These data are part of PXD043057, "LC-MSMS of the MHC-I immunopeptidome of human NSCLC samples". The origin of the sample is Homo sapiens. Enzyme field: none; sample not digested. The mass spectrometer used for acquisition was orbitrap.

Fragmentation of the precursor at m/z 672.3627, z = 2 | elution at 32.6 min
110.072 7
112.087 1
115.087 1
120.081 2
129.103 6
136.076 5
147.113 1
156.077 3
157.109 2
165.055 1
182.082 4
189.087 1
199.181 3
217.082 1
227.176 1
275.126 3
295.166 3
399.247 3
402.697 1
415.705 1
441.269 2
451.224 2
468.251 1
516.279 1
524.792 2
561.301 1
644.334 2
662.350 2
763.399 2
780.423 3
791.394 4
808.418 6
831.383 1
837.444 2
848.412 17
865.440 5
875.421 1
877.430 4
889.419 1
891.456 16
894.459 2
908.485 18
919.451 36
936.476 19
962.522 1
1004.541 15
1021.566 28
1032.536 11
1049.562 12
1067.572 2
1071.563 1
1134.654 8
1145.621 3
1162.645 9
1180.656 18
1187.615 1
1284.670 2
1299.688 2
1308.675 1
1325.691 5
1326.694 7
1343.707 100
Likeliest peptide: RQRHTEGAILY
Match probability: 99%
Lower-ranked matches: none
PTMs: none
Elemental formula: C58H94N20O17
Theoretical neutral mass: 1342.7106 Da
Precursor mass error: +0.2 ppm
From protein: SH2 domain-containing protein 3C (SH2D3C, Q8N5H7)
Residues: 708-718
Measured neutral mass: 1342.711 Da
Residues whose order the peaks leave open: Q2-R3, H4-E6
Ions assigned: 110.072 imm. H, 112.087 imm. R-NH3, 136.076 imm. Y, 182.082 y1, 295.166 y2, 441.269 b3, 516.279 b9-H2O^2+, 561.301 b4-NH3, 662.350 b5-NH3, 780.423 a6, 791.394 b6-NH3, 808.418 b6, 837.444 a7, 848.412 b7-NH3, 865.440 b7, 908.485 a8, 919.451 b8-NH3, 936.476 b8, 1021.566 a9, 1032.536 b9-NH3, 1049.562 b9, 1134.654 a10, 1145.621 b10-NH3, 1162.645 b10, 1187.615 y10